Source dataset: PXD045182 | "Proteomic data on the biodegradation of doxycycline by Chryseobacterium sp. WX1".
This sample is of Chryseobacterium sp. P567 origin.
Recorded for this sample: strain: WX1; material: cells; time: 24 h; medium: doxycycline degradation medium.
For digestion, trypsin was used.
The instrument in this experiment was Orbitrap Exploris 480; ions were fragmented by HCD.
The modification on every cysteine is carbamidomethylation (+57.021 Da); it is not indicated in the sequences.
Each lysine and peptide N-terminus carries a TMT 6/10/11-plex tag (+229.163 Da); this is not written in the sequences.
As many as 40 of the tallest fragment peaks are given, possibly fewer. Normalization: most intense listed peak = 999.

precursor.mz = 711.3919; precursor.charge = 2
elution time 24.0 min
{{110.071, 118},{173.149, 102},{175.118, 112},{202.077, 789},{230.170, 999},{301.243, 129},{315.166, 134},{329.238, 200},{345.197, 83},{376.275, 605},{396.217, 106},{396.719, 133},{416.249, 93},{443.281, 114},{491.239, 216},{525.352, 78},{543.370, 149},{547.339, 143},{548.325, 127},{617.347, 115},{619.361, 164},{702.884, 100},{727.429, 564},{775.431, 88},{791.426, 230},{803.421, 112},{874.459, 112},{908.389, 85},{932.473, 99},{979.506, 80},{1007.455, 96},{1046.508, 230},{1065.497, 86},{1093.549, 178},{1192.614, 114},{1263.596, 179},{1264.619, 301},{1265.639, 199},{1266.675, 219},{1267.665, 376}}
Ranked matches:
- VNSSWAGDK (secure, 99%)
Calculated monoisotopic mass: 1420.7716 Da; Mass error: -1.7 ppm; Explained intensity: 41%; Neutral mass: 1420.769 Da
Labelled peaks: intact tag (230.170), a1 (301.243), b1 (329.238), y1 (376.275), b2 (443.281), y3 (548.325), b4 (617.347), y4 (619.361), precursor-NH3^2 (702.884), a5 (775.431), b5 (803.421), b6 (874.459), y7 (979.506), b8 (1046.508), y8 (1093.549)